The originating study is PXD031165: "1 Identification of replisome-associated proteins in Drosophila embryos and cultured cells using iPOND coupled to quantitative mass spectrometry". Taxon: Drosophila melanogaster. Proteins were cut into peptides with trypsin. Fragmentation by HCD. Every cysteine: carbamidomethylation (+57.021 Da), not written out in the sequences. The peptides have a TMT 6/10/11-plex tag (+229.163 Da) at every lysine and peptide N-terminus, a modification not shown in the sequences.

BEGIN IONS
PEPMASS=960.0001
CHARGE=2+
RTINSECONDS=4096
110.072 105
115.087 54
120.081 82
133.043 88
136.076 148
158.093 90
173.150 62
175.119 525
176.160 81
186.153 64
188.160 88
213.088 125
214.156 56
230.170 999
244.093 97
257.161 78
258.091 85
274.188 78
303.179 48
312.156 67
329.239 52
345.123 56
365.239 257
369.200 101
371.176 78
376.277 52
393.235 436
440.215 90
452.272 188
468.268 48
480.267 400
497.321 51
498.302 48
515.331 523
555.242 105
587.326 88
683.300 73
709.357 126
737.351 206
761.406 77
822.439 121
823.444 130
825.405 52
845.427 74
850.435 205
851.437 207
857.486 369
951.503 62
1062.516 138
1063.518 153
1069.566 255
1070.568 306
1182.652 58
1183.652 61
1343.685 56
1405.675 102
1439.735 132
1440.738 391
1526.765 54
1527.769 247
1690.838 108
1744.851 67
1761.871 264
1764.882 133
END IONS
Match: YSPCLPDVQDQIVR
Match confidence: confident, 99%
Share of listed intensity explained: 72%
Backbone bonds with an ion: 8 of 13
Protein: Elongation factor G, mitochondrial (mEFG1, Q9VM33)
Neutral mass: 1917.986 Da
Order taken from the database: P3-C4, P6-D7, V8-D10, Q11-I12
Assignments: y1 = 175.119, y2 = 274.188, y4 = 515.331, y7 = 857.486, y9 = 1069.566, y10 = 1182.652, y12 = 1439.735, y13 = 1526.765, b1 = 393.235, b2 = 480.267, b4 = 737.351, b5 = 850.435, b7 = 1062.516, y1-NH3 = 158.093, y2-NH3 = 257.161, y4-H2O = 497.321, y4-NH3 = 498.302, a1 = 365.239, a2 = 452.272, a4 = 709.357, a5 = 822.439, internal PD = 213.088, internal QD = 244.093, internal PC = 258.091, internal PDV = 312.156, internal SPC = 345.123, internal PCL = 371.176, internal PDVQ = 440.215, internal PDVQD = 555.242, internal PDVQDQ = 683.300, imm. C(cam) = 133.043, imm. Y = 136.076, tag ion = 230.170, b5 M+1 = 851.437, b7 M+1 = 1063.518, y9 M+1 = 1070.568, y10 M+1 = 1183.652